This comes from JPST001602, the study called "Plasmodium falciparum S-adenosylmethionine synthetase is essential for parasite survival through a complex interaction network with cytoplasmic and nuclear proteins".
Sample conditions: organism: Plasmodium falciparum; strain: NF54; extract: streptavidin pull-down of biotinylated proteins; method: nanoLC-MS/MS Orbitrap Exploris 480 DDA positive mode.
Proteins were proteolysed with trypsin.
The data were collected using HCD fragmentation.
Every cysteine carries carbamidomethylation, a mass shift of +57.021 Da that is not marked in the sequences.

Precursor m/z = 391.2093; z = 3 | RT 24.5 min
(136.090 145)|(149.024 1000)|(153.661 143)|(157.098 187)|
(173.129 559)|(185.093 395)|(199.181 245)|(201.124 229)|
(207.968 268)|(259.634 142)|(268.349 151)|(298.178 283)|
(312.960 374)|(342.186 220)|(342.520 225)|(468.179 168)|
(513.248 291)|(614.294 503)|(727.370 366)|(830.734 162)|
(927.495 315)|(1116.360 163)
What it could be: {"FPSLITHNDK": 0.90}
PTMs: none
Elemental formula: C53H82N14O16
Precursor error: +2.3 ppm
Cleavages seen: 5 of 9
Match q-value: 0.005
Precursor neutral mass: 1170.606 Da
Order taken from the database: S3-L4, H7-K10
Fragment matches:
614.294  y5
727.370  y6
927.495  y8
513.248  y4
298.178  PSL internal
342.520  y9+++ isotope
342.186  y9+++